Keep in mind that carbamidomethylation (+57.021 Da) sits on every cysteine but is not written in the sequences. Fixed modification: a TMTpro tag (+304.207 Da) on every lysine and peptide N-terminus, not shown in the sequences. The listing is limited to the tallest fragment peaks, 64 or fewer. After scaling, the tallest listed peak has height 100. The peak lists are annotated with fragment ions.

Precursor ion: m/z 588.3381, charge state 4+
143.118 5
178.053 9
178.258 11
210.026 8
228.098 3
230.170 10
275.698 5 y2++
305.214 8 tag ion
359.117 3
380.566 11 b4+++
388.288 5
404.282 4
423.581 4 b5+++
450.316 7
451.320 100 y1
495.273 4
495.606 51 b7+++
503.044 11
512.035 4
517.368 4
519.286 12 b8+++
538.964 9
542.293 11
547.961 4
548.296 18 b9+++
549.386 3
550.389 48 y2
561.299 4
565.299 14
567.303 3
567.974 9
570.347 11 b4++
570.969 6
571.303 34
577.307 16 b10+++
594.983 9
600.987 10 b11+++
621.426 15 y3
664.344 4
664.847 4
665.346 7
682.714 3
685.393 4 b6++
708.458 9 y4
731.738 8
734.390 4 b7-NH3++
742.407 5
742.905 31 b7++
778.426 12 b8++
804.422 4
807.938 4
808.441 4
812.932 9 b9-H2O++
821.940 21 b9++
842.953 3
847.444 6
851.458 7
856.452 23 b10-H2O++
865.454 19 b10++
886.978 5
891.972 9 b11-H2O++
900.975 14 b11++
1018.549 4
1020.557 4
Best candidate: RKMDETDASSAVK
P(correct): 99%
Mods: only the fixed ones
Matched intensity: 64%
Source protein: TAR DNA-binding protein 43 (Tardbp, Q921F2)
Protein positions: 83-95
Observed mass: 2349.323 Da
Order not shown by the fragments: R1-D4

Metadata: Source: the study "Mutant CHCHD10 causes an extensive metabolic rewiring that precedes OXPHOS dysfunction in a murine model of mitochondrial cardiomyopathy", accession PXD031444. Sample organism: Mus musculus. Experimental condition: material: heart. The digest was prepared with trypsin. Acquisition details: instrument Orbitrap Fusion Lumos, fragmentation HCD.